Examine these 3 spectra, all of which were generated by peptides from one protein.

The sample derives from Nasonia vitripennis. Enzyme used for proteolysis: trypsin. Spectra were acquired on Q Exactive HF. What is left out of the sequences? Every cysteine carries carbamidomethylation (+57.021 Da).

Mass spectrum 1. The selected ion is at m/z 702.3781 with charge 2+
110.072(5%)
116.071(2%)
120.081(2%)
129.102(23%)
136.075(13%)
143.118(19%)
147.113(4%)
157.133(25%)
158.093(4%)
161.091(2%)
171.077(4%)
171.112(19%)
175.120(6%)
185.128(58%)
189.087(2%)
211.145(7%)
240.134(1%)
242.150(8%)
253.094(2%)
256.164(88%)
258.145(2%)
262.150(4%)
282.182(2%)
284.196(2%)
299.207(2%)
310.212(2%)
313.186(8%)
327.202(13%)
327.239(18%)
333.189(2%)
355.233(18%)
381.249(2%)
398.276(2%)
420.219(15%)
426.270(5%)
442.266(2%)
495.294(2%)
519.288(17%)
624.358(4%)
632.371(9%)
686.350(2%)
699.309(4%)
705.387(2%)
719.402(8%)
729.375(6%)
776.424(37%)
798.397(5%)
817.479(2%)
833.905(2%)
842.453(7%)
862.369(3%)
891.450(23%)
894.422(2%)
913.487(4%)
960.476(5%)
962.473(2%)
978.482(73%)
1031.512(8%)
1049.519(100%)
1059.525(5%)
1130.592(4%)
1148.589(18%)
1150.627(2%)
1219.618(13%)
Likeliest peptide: ALAVASDGSIVSASR
Estimated confidence: very high
Fragment ions:
175.120,y1+
262.150,y2+
333.189,y3+
420.219,y4+
519.288,y5+
632.371,y6+
719.402,y7+
776.424,y8+
891.450,y9+
978.482,y10+
1049.519,y11+
1148.589,y12+
1219.618,y13+
185.128,b2+
256.164,b3+
355.233,b4+
426.270,b5+
158.093,y1-NH3+
960.476,y10-H2O+
1031.512,y11-H2O+
495.294,b6-H2O+
157.133,a2+
327.239,a4+
398.276,a5+
143.118,int. AV-CO
171.112,int. AV
240.134,int. VAS-H2O
242.150,int. AVA
258.145,int. VAS
284.196,int. LAV

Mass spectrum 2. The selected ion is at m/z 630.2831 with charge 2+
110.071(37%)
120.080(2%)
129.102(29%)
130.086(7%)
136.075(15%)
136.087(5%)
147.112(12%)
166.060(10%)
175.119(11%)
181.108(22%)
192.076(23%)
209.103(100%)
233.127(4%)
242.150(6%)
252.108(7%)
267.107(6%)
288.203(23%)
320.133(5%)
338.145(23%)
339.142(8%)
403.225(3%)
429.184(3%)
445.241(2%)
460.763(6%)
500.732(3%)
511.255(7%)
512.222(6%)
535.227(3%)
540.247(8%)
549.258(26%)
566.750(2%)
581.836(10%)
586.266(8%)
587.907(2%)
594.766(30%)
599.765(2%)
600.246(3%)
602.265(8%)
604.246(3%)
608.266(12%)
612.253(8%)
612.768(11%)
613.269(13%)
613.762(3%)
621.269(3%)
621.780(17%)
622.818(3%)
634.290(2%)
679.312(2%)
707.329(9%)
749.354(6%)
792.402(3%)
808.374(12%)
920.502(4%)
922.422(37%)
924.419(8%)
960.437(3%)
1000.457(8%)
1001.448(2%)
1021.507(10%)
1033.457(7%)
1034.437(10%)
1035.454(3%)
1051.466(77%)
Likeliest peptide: AHENTVCCLR
Estimated confidence: very high
Fragment ions:
175.119,y1+
288.203,y2+
608.266,y4+
707.329,y5+
808.374,y6+
922.422,y7+
1051.466,y8+
594.766,y9++
209.103,b2+
338.145,b3+
1033.457,y8-H2O+
1034.437,y8-NH3+
320.133,b3-H2O+
535.227,b5-H2O+
634.290,b6-H2O+
181.108,a2+
267.107,int. HE
110.071,imm(H)

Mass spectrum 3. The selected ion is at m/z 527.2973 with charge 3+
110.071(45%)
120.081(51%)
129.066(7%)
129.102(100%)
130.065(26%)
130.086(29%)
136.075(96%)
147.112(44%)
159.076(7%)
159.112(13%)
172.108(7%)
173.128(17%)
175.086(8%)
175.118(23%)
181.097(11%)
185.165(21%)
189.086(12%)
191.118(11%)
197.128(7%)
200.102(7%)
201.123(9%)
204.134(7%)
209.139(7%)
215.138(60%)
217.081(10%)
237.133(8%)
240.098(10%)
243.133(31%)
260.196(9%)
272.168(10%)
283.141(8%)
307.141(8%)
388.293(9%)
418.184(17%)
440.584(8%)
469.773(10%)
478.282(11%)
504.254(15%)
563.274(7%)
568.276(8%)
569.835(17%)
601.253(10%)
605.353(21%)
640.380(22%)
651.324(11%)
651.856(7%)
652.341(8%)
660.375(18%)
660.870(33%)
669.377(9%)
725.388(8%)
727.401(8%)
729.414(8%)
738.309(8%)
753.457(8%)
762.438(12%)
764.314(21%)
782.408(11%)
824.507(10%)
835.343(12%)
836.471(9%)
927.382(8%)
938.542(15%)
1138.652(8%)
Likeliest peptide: LEQASLNAIHDKLK
Estimated confidence: very high
Fragment ions:
147.112,y1+
260.196,y2+
388.293,y3+
640.380,y5+
753.457,y6+
824.507,y7+
938.542,y8+
469.773,y8++
1138.652,y10+
569.835,y10++
605.353,y11++
669.377,y12++
243.133,b2+
129.102,y1-H2O+
130.086,y1-NH3+
660.375,y12-H2O++
660.870,y12-NH3++
725.388,y13-NH3++
652.341,b12-NH3++
215.138,a2+
110.071,imm(H)

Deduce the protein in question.
Phospholipase A-2-activating protein (100122476, A0A7M7G7F3).

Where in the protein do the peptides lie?
ALAVASDGSIVSASR (21-35), AHENTVCCLR (104-113), LEQASLNAIHDKLK (510-523).

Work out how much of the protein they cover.
Covered residues: 39/766 (5%).